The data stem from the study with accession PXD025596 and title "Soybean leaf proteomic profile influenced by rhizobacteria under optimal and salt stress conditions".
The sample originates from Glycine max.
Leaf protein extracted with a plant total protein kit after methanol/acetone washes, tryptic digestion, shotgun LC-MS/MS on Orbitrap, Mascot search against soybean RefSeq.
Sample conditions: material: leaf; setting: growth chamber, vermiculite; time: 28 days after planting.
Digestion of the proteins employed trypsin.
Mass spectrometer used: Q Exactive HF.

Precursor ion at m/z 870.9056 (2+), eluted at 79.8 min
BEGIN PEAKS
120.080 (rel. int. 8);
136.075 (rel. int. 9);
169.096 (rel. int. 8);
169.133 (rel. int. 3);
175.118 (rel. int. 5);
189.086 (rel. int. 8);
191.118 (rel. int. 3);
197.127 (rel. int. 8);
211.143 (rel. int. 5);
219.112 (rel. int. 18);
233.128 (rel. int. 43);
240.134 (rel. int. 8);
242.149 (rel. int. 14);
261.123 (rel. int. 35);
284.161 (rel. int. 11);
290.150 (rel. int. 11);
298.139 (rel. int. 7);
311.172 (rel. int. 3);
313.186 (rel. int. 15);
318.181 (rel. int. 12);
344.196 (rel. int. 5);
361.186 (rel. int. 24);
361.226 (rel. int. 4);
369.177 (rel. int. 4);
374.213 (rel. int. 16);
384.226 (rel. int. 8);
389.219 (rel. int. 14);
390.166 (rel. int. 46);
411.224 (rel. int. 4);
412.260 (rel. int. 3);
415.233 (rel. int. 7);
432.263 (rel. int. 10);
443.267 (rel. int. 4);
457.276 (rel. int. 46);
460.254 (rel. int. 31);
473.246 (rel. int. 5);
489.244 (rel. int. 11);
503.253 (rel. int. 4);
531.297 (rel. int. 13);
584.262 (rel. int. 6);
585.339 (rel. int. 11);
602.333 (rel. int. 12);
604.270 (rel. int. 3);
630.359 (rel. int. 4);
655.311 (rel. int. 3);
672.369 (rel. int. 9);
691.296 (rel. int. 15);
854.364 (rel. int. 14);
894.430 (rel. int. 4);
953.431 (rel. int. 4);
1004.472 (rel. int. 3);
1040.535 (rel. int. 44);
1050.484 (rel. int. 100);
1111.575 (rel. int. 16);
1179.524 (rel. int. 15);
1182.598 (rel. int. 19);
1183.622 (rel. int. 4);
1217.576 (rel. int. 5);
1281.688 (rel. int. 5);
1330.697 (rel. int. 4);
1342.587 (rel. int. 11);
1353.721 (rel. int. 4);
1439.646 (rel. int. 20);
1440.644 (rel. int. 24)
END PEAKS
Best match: TSLPYEPVYSDDQAR, 0.99
Mods: none
Molecular formula: C76H113N19O28
Calculated monoisotopic mass: 1739.8002 Da
Precursor error: -2.1 ppm
Bonds covered: 12 of 14
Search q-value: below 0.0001
Observed mass: 1739.797 Da
Assignments:
  175.118 y_1 +R
  374.213 y_3 +QA
  489.244 y_4 +D
  604.270 y_5 +D
  691.296 y_6 +S
  854.364 y_7 +Y
  953.431 y_8 +V
  1050.484 y_9 +P
  1179.524 y_10 +E
  1342.587 y_11 +Y
  1439.646 y_12 +P
  189.086 b_2 +TS
  284.161 b_3-H2O
  390.166 PYE internal
  503.253 LPYE internal
  136.075 imm(Y)
  1440.644 y_12 13C
Further peaks fit a co-eluting peptide: FAVAAVAAPAAESGAPAAAK, charge 2, m/z 870.97; its peaks: b_2 219.112, b_3 318.181, b_4 389.219, y_5 457.276, b_5 460.254, y_7 585.339, b_7 630.359, y_8 672.369, y_12 1040.535, y_13 1111.575